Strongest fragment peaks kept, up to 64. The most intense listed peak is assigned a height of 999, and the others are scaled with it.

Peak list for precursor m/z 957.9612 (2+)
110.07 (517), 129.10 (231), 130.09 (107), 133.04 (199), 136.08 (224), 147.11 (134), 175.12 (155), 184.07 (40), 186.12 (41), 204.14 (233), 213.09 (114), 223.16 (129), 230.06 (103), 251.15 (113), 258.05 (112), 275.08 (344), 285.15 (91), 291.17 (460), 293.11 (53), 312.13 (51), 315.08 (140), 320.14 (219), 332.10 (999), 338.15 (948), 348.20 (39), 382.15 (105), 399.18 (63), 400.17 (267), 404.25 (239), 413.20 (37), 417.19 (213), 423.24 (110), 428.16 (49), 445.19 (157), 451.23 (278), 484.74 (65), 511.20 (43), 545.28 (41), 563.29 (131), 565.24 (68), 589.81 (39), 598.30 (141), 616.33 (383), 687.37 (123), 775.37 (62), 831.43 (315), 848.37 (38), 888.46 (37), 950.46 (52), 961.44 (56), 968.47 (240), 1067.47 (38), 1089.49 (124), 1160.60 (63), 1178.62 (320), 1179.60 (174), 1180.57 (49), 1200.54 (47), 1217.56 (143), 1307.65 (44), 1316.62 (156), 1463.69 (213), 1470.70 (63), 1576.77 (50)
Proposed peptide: C[Carbamidomethyl]NGIYEPIHGSAPDISGK - 0.90
PTMs: carbamidomethylation on C1 | Calculated monoisotopic mass: 1913.8942 Da | Cleavages seen: 13 of 17 | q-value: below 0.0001 | Order taken from the database: C1-N2, P7-I8, G10-S11, P13-D14
Identified fragments: 332.10: b(3); 110.07: immonium H; 291.17: y(3); 616.33: y(6); 275.08: b(2); 1178.62: y(12); 831.43: y(9); 968.47: y(10); 404.25: y(4); 204.14: y(2); 129.10: y(1)-H2O; 136.08: immonium Y; 417.19: a(4); 133.04: a(1); 445.19: b(4); 315.08: b(3)-NH3; 147.11: y(1); 563.29: PIHGSA internal; 223.16: IH-CO internal; 687.37: y(7); 213.09: PD internal; 251.15: IH internal; 258.05: b(2)-NH3; 130.09: y(1)-NH3; 285.15: NGI internal; 484.74: y(10) 2+; 1470.70: y(14); 1160.60: y(12)-H2O; 293.11: YE internal; 950.46: y(10)-H2O; 428.16: b(4)-NH3; 1307.65: y(13); 186.12: y(2)-H2O; 348.20: PIH internal; 589.81: y(12) 2+; 1067.47: b(9)-NH3; 413.20: PDIS internal

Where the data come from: The analysed material came from Neurospora crassa. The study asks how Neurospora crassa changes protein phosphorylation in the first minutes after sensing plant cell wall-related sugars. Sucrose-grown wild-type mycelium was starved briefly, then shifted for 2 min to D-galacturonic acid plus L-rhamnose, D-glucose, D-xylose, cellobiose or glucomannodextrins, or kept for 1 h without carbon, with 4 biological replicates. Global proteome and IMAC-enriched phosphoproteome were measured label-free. The sample: strain: FGSC 2489; genotype: wild type; medium: Vogel's salts, pre-grown on 2% sucrose; treatment: D-xylose; dose: 2 mM; time: 2 minute. The digesting enzyme was trypsin. Instrument of acquisition: Q Exactive.